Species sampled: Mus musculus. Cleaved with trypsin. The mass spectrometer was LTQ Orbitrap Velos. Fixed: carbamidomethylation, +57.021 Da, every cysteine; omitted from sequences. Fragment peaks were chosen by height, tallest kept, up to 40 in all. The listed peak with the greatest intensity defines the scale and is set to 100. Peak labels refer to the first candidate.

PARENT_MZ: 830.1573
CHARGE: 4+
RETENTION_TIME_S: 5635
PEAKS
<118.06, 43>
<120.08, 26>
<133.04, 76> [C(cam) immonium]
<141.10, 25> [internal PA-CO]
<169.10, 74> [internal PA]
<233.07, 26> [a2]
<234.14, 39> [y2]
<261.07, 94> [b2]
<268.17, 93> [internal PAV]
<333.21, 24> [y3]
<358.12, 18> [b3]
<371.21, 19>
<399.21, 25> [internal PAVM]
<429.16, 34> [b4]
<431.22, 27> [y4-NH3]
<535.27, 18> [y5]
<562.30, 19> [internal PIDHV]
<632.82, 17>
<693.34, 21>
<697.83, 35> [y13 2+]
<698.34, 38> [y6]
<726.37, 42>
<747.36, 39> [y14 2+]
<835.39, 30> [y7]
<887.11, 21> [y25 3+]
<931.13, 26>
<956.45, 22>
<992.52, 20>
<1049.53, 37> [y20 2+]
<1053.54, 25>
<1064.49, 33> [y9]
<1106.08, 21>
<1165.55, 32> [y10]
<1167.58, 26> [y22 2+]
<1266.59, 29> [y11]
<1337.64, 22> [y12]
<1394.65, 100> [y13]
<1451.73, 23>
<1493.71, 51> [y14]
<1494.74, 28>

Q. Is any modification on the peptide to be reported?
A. Yes. On the peptide: carbamylation on the N-terminus.

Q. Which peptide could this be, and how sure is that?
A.
  [Carbamyl]-GCPAVMPIDHVYGTLGIVGATTTQHYSDVSK (confidence 0.85)
  anything else (confidence 0.15)

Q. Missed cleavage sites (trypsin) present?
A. None were missed.